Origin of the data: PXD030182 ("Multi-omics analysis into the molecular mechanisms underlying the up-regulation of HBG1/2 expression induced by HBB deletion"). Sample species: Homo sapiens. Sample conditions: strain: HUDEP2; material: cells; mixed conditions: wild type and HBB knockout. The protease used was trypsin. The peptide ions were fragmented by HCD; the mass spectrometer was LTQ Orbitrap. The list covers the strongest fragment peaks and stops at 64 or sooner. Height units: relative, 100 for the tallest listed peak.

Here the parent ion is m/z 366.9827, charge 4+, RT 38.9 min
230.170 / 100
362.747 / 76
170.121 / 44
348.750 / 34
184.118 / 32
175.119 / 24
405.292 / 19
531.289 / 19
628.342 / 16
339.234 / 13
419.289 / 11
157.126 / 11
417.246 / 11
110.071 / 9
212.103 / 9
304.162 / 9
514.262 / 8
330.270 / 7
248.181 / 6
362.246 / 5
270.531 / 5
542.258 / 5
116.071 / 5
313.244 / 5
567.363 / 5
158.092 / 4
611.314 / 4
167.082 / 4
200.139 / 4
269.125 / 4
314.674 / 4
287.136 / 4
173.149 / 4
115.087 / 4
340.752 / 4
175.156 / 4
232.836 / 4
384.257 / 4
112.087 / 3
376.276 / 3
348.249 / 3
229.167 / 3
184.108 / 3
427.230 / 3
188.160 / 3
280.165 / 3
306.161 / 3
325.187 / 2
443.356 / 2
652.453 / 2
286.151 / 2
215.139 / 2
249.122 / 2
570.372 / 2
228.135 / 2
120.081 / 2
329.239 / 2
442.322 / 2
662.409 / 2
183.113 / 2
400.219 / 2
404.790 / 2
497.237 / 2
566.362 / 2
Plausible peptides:
1) (+229.16)-HK(+229.16)IPNLER (high)
Modifications: a TMT 6/10/11-plex tag on the N-terminus and a TMT 6/10/11-plex tag on K2; Molecular formula: C60[13C]8H115N17[15N]2O16; Calculated mass: 1463.8978 Da; Mass error: +2.6 ppm; Cleavages seen: 7 of 7; Protein: Lysine-specific demethylase 4A (KDM4A, O75164); Location: 884-891; Species: Homo sapiens; Precursor neutral mass: 1463.902 Da; Order taken from the database: none
Ion assignments:
mz,ion
110.071,immonium H
112.087,immonium R-NH3
158.092,y1-NH3+
175.119,y1+
184.108,int. PN-CO
184.118,b1++
200.139,int. NL-CO
212.103,int. PN
228.135,int. NL
230.170,whole tag
286.151,y2-H2O+
287.136,y2-NH3+
304.162,y2+
306.161,y5-NH3++
314.674,y5++
325.187,int. IPN
339.234,a1+
362.747,b2++
400.219,y3-NH3+
417.246,y3+
419.289,b3++
514.262,y4-NH3+
531.289,y4+
611.314,y5-NH3+
628.342,y5+